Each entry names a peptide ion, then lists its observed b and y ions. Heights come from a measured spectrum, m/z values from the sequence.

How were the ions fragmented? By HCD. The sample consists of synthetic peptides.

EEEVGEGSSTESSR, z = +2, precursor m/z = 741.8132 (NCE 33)
1) 259.0925:21 [b2]
2) 349.1830:9 [y3]
3) 388.1351:28 [b3]
4) 579.2733:6 [y5]
5) 666.3053:12 [y6]
6) 753.3373:16 [y7]
7) 810.3588:57 [y8]
8) 939.4014:20 [y9]
9) 996.4229:100 [y10]
10) 1095.4912:32 [y11]
11) 1224.5338:11 [y12]

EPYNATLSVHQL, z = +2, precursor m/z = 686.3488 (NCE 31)
1) 227.1026:6 [b2]
2) 260.1605:16 [y2]
3) 397.2194:100 [y3]
4) 496.2878:15 [y4]
5) 504.2089:3 [b4]
6) 575.2460:3 [b5]
7) 583.3198:66 [y5]
8) 621.8275:11 [y11²⁺]
9) 676.2937:3 [b6]
10) 696.4039:48 [y6]
11) 789.3777:3 [b7]
12) 797.4516:69 [y7]
13) 868.4887:39 [y8]
14) 975.4782:4 [b9]
15) 982.5316:35 [y9]
16) 1145.5950:17 [y10]

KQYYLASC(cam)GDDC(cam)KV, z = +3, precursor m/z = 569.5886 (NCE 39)
1) 118.0863:17 [y1]
2) 136.0755:73 [Y immonium]
3) 246.1812:52 [y2]
4) 257.1608:18 [b2]
5) 406.2119:61 [y3]
6) 420.2242:39 [b3]
7) 427.1626:8 [y7²⁺]
8) 427.7240:2 [b7²⁺]
9) 521.2388:29 [y4]
10) 583.2875:100 [b4]
11) 636.2657:17 [y5]
12) 693.2872:66 [y6]
13) 696.3715:72 [b5]
14) 767.4086:25 [b6]
15) 853.3179:20 [y7]
16) 940.3499:23 [y8]
17) 1011.3870:7 [y9]

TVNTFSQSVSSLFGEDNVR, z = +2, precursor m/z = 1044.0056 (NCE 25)
1) 175.1190:10 [y1]
2) 201.1234:3 [b2]
3) 274.1874:3 [y2]
4) 315.1663:11 [b3]
5) 388.2303:9 [y3]
6) 416.2140:14 [b4]
7) 503.2572:15 [y4]
8) 563.2824:11 [b5]
9) 632.2998:13 [y5]
10) 689.3213:58 [y6]
11) 778.3730:8 [b7]
12) 836.3897:56 [y7]
13) 836.4023:56 [y15²⁺]
14) 865.4050:9 [b8]
15) 943.9476:18 [y17²⁺]
16) 949.4738:18 [y8]
17) 964.4734:4 [b9]
18) 993.4818:3 [y18²⁺]
19) 1036.5059:42 [y9]
20) 1051.5055:9 [b10]
21) 1123.5378:100 [y10]
22) 1222.6062:28 [y11]
23) 1309.6383:48 [y12]
24) 1398.6899:3 [b13]
25) 1437.6969:21 [y13]
26) 1524.7289:49 [y14]
27) 1671.7972:4 [y15]